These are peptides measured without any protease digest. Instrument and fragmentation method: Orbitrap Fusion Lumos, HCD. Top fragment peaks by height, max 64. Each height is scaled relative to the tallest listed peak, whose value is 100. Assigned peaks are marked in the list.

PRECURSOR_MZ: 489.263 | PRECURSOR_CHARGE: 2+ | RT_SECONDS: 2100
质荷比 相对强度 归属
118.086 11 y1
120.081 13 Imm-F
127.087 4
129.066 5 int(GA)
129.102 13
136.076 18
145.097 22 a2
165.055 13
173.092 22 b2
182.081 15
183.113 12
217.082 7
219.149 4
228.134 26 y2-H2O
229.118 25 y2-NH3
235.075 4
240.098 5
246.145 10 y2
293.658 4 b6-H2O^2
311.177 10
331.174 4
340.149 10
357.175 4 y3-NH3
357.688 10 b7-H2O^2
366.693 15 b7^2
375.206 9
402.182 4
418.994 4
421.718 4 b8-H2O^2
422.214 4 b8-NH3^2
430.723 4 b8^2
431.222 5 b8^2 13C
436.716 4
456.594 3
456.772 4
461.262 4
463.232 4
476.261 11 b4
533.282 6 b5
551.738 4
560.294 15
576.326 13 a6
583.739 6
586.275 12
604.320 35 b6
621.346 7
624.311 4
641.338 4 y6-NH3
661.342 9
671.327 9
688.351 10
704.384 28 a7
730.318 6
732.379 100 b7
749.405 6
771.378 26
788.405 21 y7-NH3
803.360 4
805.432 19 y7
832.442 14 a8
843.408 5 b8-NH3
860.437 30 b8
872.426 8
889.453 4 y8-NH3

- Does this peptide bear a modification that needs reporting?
  Modifications to report: none.

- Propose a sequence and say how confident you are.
  1. ATFRGAQQV (confidence 0.99)

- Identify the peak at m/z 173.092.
  The peak at m/z 173.092 is the ion b2, which here means the first 2 residues (AT), charge 1+.